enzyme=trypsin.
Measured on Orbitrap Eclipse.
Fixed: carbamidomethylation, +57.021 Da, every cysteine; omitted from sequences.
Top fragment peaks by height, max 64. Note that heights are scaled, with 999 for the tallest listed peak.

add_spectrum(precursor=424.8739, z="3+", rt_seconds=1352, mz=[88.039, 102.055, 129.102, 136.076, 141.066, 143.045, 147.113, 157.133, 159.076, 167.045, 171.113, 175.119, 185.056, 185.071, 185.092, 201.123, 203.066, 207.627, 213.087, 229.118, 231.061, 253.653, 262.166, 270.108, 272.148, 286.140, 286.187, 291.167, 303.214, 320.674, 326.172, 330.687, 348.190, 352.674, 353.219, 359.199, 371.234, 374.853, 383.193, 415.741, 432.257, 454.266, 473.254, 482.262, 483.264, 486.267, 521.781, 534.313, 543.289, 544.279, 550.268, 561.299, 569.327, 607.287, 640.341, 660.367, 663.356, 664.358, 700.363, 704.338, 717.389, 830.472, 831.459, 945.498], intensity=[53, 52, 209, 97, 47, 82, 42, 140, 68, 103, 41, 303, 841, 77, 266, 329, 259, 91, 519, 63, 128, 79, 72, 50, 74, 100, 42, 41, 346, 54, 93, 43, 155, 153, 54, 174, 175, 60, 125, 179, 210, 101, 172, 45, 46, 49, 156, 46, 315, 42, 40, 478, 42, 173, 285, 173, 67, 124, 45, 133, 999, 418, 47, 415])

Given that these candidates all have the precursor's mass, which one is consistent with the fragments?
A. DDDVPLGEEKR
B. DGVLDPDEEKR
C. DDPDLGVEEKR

Answer: C
Totals of matched b and y ions: 6 for A, 4 for B and 14 for C.

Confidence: secure, 99%
Explained peaks:
88.039	a1
102.055	E immonium
171.113	int LG
175.119	y1
185.092	int DP-CO
201.123	int DL-CO
203.066	a2
207.627	y3-H2O²⁺
213.087	int DP
229.118	int DL
231.061	b2
272.148	y4-H2O²⁺
286.140	int DLG
286.187	y2-NH3
303.214	y2
326.172	int PDL
330.687	y5²⁺
348.190	y9³⁺
359.199	y6²⁺
383.193	int PDLG
415.741	y7²⁺
432.257	y3
473.254	y8²⁺
482.262	int PDLGV
521.781	y9²⁺
543.289	y4-H2O
561.299	y4
660.367	y5
700.363	y6-NH3
717.389	y6
830.472	y7
945.498	y8